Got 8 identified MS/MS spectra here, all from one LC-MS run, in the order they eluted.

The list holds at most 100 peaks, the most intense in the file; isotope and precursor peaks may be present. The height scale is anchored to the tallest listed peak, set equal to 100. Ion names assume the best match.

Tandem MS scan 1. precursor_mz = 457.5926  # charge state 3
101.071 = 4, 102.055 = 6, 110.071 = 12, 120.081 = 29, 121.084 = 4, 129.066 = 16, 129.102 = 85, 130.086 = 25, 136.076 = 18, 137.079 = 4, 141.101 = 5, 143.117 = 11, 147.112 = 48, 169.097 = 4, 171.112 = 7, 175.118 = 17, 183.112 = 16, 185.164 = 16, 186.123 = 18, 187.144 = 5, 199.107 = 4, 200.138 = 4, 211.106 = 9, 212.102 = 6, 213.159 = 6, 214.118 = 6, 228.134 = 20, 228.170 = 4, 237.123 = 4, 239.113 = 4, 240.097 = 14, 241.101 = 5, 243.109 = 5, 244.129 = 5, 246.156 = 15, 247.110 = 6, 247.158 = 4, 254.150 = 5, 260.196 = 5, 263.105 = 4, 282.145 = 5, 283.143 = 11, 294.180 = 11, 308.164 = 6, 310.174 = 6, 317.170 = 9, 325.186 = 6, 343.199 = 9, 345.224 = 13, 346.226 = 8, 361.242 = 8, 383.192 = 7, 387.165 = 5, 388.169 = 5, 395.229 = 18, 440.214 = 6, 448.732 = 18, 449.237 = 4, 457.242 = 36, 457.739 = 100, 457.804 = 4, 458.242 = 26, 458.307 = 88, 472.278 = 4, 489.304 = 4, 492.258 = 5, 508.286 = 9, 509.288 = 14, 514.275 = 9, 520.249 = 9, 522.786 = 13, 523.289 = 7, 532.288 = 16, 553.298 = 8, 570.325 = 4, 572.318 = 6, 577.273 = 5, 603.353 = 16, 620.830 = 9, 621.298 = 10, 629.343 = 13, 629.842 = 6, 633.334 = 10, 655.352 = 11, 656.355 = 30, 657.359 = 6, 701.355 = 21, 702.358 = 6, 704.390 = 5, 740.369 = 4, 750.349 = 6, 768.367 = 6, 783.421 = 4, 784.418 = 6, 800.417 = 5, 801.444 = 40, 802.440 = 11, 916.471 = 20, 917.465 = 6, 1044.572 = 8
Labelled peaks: y1 at 147.112, y2 at 260.196, y3 at 361.242, y4 at 489.304, y6 at 704.390, y7 at 801.444, y8 at 916.471, y9 at 1044.572, y9 2+ at 522.786, y10 2+ at 572.318, y11 2+ at 629.343, b2 at 228.134, b5 at 570.325, y1-H2O at 129.102, y1-NH3 at 130.086, y4-NH3 at 472.278, y7-NH3 at 784.418, y9-NH3 2+ at 514.275, y11-NH3 2+ at 620.830, b2-NH3 at 211.106, b3-NH3 at 310.174, b5-NH3 at 553.298, b6-H2O 2+ at 325.186, a2 at 200.138, internal-VKD at 343.199, internal-NVKD at 457.242, Imm-Q at 101.071, y9 2+ isotope at 523.289, y11 2+ isotope at 629.842
Proposed sequence: LNVKDPTNQTLK
Certainty: 99%
Alternative assignments: none close
Mods: none
Share of listed intensity explained: 34%
Precursor neutral mass: 1369.756 Da
Order not shown by the fragments: T7-N8

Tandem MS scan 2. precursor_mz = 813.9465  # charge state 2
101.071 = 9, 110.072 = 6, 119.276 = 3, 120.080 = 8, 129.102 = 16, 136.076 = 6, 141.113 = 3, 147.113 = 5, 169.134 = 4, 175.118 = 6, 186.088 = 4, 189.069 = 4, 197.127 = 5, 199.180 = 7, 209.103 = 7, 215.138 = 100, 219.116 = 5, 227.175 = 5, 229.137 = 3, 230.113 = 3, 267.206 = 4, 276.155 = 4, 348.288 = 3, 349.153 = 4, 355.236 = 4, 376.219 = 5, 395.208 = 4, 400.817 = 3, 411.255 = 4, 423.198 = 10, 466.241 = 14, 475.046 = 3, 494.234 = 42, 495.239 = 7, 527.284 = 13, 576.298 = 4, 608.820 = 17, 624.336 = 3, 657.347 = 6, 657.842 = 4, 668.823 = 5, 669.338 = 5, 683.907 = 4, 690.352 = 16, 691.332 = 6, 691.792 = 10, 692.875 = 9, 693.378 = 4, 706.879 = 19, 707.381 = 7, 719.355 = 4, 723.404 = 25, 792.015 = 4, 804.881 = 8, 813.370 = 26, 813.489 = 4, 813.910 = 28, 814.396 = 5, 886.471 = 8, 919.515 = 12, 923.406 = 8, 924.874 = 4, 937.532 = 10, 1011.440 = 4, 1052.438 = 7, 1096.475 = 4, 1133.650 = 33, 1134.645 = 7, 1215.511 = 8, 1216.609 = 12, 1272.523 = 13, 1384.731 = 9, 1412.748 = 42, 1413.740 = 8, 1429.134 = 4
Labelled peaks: y2 at 215.138, y4 at 411.255, y9 at 937.532, y11 at 1133.650, b4 at 423.198, b5 at 494.234, b7 at 690.352, b9 at 886.471, b12 at 1216.609, b12 2+ at 608.820, b13 2+ at 657.347, b14 at 1412.748, b14 2+ at 706.879, y2-H2O at 197.127, y7-H2O at 723.404, y9-H2O at 919.515, a2 at 129.102, a5 at 466.241, internal-HA at 209.103, internal-PVKSD at 527.284, internal-PVKSDP at 624.336, Imm-H at 110.072, b5 isotope at 495.239, b14 2+ isotope at 707.381, y11 isotope at 1134.645, b14 isotope at 1413.740
Proposed sequence: VGEHAPVPVKSDPVPV
Certainty: 90%
Alternative assignments: none close
Mods: none
Share of listed intensity explained: 60%
Precursor neutral mass: 1625.878 Da
Order not shown by the fragments: V1-H4, P6-V7, P8-V9, K10-D12, P15-V16

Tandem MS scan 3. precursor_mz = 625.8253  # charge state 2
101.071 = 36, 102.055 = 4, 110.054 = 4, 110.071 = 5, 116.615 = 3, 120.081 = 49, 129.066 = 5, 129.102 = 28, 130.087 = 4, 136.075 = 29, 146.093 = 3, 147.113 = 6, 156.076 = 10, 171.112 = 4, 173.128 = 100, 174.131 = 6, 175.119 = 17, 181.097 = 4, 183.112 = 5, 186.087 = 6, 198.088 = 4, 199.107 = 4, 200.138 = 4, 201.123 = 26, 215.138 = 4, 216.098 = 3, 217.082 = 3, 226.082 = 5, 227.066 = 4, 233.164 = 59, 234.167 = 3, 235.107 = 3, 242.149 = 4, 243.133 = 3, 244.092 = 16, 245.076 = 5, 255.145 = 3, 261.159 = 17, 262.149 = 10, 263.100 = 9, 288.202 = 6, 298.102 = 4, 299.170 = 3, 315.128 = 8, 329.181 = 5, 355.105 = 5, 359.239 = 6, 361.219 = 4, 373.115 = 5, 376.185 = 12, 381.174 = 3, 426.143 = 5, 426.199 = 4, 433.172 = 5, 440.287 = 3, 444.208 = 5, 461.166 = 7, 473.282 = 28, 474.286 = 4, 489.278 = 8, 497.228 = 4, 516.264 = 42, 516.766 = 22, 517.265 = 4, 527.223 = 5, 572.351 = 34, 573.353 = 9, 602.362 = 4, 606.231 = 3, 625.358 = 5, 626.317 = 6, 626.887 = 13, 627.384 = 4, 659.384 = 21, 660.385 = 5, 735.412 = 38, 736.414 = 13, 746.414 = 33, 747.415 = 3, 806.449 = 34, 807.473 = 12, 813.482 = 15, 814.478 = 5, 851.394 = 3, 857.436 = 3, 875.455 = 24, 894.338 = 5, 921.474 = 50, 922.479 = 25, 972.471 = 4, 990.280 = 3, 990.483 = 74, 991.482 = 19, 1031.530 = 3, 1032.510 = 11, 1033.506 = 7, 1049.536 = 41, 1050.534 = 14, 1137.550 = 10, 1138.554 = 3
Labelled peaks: y1 at 175.119, y2 at 262.149, y3 at 361.219, y4 at 489.278, y5 at 602.362, y6 at 659.384, y7 at 746.414, y8 at 875.455, y9 at 990.483, y10 at 1137.550, b2 at 261.159, b3 at 376.185, b9-NH3 at 972.471, a2 at 233.164, internal-GLQ at 299.170, Imm-Q at 101.071, Imm-E at 102.055, Imm-F at 120.081, a2 isotope at 234.167, y6 isotope at 660.385, y7 isotope at 747.415, y9 isotope at 991.482, y10 isotope at 1138.554
Proposed sequence: LFDESGLQVSR
Certainty: 99%
Alternative assignments: none close
Mods: none
Share of listed intensity explained: 33%
Precursor neutral mass: 1249.636 Da
Order not shown by the fragments: none

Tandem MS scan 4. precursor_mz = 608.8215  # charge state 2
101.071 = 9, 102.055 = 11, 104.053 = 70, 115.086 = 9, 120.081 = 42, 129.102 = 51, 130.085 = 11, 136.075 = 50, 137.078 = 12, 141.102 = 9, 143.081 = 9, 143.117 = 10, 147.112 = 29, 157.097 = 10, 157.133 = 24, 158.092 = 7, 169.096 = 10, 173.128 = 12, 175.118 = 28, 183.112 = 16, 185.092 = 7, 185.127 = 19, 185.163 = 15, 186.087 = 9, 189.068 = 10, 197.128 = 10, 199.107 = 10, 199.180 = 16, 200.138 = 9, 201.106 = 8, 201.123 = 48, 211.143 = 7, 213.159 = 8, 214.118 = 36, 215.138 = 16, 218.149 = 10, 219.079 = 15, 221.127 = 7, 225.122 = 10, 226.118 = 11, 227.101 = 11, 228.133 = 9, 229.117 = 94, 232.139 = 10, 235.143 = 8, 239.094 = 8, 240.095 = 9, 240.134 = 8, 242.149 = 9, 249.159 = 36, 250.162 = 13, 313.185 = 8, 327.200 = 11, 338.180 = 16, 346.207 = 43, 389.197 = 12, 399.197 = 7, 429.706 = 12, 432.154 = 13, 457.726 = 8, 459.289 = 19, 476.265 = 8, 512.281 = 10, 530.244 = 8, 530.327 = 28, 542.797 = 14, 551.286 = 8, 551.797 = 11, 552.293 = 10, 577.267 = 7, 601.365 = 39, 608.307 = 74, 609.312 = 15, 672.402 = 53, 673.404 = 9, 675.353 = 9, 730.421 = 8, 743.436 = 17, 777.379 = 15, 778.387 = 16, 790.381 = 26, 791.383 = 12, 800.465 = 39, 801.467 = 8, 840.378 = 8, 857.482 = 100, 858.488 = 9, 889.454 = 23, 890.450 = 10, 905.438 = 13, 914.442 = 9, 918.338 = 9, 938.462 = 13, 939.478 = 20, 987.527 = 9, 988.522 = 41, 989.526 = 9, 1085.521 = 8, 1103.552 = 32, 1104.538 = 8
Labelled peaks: y1 at 147.112, y2 at 218.149, y4 at 346.207, y5 at 459.289, y6 at 530.327, y7 at 601.365, y8 at 672.402, y9 at 743.436, y10 at 800.465, y11 at 857.482, y12 at 988.522, y13 at 1103.552, b2 at 229.117, y1-H2O at 129.102, y1-NH3 at 130.085, y2-H2O at 200.138, a2 at 201.123, internal-GGA at 186.087, internal-AAA at 214.118, internal-AIG at 242.149, internal-AAIG at 313.185, internal-AAAI at 327.200, Imm-M at 104.053, y8 isotope at 673.404, y10 isotope at 801.467, y11 isotope at 858.488, y12 isotope at 989.526
Proposed sequence: IDMGGAAAAIGAAK
Certainty: 99%
Alternative assignments: none close
Mods: none
Share of listed intensity explained: 46%
Precursor neutral mass: 1215.628 Da
Order not shown by the fragments: G11-A12

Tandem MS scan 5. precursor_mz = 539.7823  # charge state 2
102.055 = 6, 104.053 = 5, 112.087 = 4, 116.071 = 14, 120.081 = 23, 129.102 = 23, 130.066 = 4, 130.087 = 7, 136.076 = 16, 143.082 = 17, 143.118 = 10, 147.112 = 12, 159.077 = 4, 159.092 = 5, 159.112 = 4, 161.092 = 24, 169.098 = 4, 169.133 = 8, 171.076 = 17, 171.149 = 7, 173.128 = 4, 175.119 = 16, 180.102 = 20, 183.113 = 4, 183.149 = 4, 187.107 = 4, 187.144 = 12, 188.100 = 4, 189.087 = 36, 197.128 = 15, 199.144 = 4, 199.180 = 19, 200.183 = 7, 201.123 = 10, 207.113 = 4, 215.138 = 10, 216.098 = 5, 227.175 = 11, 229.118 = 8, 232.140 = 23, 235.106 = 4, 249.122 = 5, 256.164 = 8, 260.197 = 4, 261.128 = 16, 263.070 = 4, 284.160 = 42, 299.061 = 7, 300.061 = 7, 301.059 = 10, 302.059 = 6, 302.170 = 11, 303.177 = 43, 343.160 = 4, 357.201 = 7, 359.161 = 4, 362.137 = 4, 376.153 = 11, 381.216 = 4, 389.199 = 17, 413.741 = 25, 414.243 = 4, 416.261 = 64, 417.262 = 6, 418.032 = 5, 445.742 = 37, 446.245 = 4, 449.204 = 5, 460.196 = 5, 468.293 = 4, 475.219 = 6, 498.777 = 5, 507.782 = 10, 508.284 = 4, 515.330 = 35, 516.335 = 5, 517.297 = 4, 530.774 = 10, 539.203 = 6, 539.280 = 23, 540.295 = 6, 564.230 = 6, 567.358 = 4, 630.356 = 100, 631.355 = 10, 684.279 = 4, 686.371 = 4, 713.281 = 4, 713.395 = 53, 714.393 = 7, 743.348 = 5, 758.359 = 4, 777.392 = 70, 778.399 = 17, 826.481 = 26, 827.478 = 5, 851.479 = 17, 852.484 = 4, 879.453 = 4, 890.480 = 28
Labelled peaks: y1 at 175.119, y2 at 232.140, y3 at 303.177, y4 at 416.261, y5 at 515.330, y6 at 630.356, y7 at 777.392, y7 2+ at 389.199, y8 at 890.480, y8 2+ at 445.742, b2 at 189.087, b3 at 302.170, b4 at 449.204, b5 at 564.230, y7-CH4SO at 713.395, y7-CH4SO 2+ at 357.201, y8-CH4SO at 826.481, y8-CH4SO 2+ at 413.741, b2-H2O at 171.076, b3-H2O at 284.160, a2 at 161.092, prec-CH4SO 2+ at 507.782, prec-H2O 2+ at 530.774, internal-TL-CO at 187.144, internal-TL-H2O at 197.128, internal-TL at 215.138, internal-LM(ox) at 261.128, internal-M(ox)D at 263.070, internal-M(ox)DV at 362.137, internal-LM(ox)D at 376.153, internal-LM(ox)DV at 475.219, Imm-M at 104.053, Imm-R-NH3 at 112.087, y8-CH4SO 2+ isotope at 414.243, y4 isotope at 417.262, y8 2+ isotope at 446.245, prec-CH4SO 2+ isotope at 508.284, y5 isotope at 516.335, y6 isotope at 631.355, y7-CH4SO isotope at 714.393, y7 isotope at 778.399, y8-CH4SO isotope at 827.478
Proposed sequence: STLM(ox)DVLAGR
Certainty: 99%
Alternative assignments: none close
Mods: oxidation on M4
Share of listed intensity explained: 66%
Precursor neutral mass: 1077.550 Da
Order not shown by the fragments: S1-T2

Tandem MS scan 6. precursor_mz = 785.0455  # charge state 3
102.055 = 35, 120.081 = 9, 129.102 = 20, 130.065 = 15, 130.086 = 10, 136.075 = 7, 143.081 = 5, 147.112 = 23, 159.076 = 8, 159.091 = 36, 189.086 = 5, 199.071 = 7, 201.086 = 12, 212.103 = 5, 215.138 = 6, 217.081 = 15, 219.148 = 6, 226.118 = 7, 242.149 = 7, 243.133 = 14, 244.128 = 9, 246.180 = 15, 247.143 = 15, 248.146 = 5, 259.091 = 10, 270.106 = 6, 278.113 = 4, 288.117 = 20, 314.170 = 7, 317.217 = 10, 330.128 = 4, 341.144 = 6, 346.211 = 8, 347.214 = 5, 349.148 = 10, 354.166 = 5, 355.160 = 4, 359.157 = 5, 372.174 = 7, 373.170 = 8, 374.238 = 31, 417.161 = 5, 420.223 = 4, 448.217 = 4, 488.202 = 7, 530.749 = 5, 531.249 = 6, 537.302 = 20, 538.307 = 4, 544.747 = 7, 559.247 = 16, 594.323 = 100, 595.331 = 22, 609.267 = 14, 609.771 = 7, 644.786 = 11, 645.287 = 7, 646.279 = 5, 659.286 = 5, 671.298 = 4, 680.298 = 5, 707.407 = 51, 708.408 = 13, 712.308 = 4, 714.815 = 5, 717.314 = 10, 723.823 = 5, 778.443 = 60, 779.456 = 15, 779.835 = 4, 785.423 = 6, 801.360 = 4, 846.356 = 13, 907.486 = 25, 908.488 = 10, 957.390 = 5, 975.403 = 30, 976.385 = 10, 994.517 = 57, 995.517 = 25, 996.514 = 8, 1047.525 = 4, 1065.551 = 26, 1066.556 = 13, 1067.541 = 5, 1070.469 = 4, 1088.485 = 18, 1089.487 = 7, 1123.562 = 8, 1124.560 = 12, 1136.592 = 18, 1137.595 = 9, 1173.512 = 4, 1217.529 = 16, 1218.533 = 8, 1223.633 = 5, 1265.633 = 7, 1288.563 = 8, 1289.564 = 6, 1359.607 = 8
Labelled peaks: y1 at 147.112, y2 at 246.180, y3 at 317.217, y4 at 374.238, y5 at 537.302, y6 at 594.323, y7 at 707.407, y8 at 778.443, y9 at 907.486, y10 at 994.517, y11 at 1065.551, y12 at 1136.592, y13 at 1265.633, b2 at 244.128, b3 at 373.170, b4 at 559.247, b5 at 646.279, b6 at 717.314, b7 at 846.356, b8 at 975.403, b8 2+ at 488.202, b9 at 1088.485, b9 2+ at 544.747, b10 at 1217.529, b10 2+ at 609.267, b11 at 1288.563, b11 2+ at 644.786, b12 at 1359.607, b12 2+ at 680.298, b13 2+ at 723.823, y1-H2O at 129.102, y1-NH3 at 130.086, b2-H2O at 226.118, b3-H2O at 355.160, b8-H2O at 957.390, b9-H2O at 1070.469, b12-H2O 2+ at 671.298, b13-H2O 2+ at 714.815, b14-NH3 2+ at 779.835, internal-AA at 143.081, internal-SA at 159.076, internal-SE-CO at 189.086, internal-SE-H2O at 199.071, internal-AE at 201.086, internal-EL-CO at 215.138, internal-SE at 217.081, internal-ALG at 242.149, internal-EL at 243.133, internal-EE at 259.091, internal-SAE-H2O at 270.106, internal-GYG at 278.113, internal-SAE at 288.117, internal-LEA at 314.170, internal-AEE at 330.128, internal-GYGA at 349.148, internal-EEL-H2O at 354.166, internal-EAAS at 359.157, internal-EEL at 372.174, internal-SAEE at 417.161, Imm-E at 102.055, Imm-Y at 136.075, Imm-W at 159.091, y5 isotope at 538.307, y6 isotope at 595.331, b10 2+ isotope at 609.771, b11 2+ isotope at 645.287, y7 isotope at 708.408, y9 isotope at 908.488, y10 isotope at 995.517, y10 2nd isotope at 996.514, y11 isotope at 1066.556, b9 isotope at 1089.487, y12 isotope at 1137.595, b10 isotope at 1218.533, b11 isotope at 1289.564
Proposed sequence: DKEWSAEELEAASEALGYGAVK
Certainty: 99%
Alternative assignments: none close
Mods: none
Share of listed intensity explained: 86%
Precursor neutral mass: 2352.115 Da
Order not shown by the fragments: D1-K2

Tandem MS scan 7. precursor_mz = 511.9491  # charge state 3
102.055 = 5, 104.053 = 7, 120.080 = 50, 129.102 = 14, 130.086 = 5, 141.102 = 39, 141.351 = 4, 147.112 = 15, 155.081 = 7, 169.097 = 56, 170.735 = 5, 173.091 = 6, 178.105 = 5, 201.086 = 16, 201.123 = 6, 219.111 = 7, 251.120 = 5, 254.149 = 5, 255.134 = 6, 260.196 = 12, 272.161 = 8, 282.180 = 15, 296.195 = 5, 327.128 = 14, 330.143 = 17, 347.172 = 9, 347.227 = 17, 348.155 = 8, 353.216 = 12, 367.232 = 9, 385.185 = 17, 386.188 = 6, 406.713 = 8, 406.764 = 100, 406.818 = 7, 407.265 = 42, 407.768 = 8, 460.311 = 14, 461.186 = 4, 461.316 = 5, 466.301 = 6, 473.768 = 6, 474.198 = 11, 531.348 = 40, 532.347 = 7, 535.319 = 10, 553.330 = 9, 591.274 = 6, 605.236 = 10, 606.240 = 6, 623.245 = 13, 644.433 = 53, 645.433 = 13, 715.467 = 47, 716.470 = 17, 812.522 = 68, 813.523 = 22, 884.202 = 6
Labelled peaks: y1 at 147.112, y2 at 260.196, y3 at 347.227, y4 at 460.311, y5 at 531.348, y6 at 644.433, y7 at 715.467, y8 at 812.522, y8 2+ at 406.764, b2 at 201.086, b3 at 348.155, b6 at 623.245, y1-H2O at 129.102, y1-NH3 at 130.086, b3-H2O at 330.143, b4-H2O at 461.186, b6-H2O at 605.236, a1 at 102.055, a2 at 173.091, internal-PA-CO at 141.102, internal-PA at 169.097, internal-LS at 201.123, internal-AF at 219.111, internal-GVP at 254.149, internal-ALS at 272.161, internal-PAI at 282.180, internal-PAIA at 353.216, internal-PAIAL at 466.301, internal-PAIALS at 553.330, Imm-M at 104.053, Imm-F at 120.080, y8 2+ isotope at 407.265, y8 2+ 2nd isotope at 407.768, y4 isotope at 461.316, y5 isotope at 532.347, b6-H2O isotope at 606.240, y6 isotope at 645.433, y7 isotope at 716.470, y8 isotope at 813.523
Proposed sequence: EAFMSGVPAIALSLK
Certainty: 99%
Alternative assignments: none close
Mods: none
Share of listed intensity explained: 85%
Precursor neutral mass: 1532.825 Da
Order not shown by the fragments: E1-A2, M4-G6

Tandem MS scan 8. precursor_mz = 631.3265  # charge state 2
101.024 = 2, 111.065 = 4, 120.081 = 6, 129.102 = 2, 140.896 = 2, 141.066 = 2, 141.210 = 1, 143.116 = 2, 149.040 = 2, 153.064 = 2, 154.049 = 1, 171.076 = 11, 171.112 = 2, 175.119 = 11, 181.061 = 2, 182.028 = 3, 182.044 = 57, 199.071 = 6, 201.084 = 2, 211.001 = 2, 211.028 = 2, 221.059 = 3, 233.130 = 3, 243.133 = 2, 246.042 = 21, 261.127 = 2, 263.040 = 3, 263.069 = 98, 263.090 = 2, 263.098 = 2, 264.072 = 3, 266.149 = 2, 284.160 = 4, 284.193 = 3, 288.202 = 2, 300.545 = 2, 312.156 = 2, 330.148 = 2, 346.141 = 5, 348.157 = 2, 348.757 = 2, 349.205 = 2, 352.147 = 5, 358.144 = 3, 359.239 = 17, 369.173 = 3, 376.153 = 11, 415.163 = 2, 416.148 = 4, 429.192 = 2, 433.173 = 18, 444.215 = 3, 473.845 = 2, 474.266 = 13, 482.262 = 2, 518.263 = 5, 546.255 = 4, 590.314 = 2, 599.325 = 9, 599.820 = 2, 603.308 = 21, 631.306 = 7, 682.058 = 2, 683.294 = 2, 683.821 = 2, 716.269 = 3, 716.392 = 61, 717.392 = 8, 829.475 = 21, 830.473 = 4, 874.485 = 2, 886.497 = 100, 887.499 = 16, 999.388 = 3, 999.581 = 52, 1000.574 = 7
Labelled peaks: y1 at 175.119, y2 at 288.202, y3 at 359.239, y4 at 474.266, y5 at 603.308, y6 at 716.392, y7 at 829.475, y8 at 886.497, y9 at 999.581, b2 at 263.069, b3 at 376.153, b4 at 433.173, b5 at 546.255, b2-CH4SO at 199.071, b3-CH4SO at 312.156, b3-H2O at 358.144, b4-CH4SO at 369.173, b4-H2O at 415.163, b5-CH4SO at 482.262, a3 at 348.157, a5 at 518.263, prec-CH4SO 2+ at 599.325, internal-IG-CO at 143.116, internal-IG at 171.112, internal-M(ox)I-CO at 233.130, internal-LE at 243.133, internal-M(ox)I at 261.127, b2 isotope at 264.072, y6 isotope at 717.392, y7 isotope at 830.473, y8 isotope at 887.499
Proposed sequence: DM(ox)IGILEDAIR
Certainty: 99%
Alternative assignments: none close
Mods: oxidation on M2
Share of listed intensity explained: 72%
Precursor neutral mass: 1260.638 Da
Order not shown by the fragments: D1-M2

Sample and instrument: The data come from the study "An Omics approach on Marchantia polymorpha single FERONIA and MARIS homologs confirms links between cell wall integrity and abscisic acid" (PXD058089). The sample under study is from Marchantia polymorpha. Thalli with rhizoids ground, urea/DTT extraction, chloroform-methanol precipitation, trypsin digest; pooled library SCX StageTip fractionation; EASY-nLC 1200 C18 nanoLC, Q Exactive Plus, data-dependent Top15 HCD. The sample: run type: fraction series; material: thallus with rhizoids; pooled conditions: Tak-1, Tak-2, Mpfer-1, Mpmri-1; extract: strong cation exchange fractionation; fraction: SCX fraction 7. Peptides were produced with trypsin as the protease. The mass spectrometer used was Q Exactive Plus, with HCD as the fragmentation method.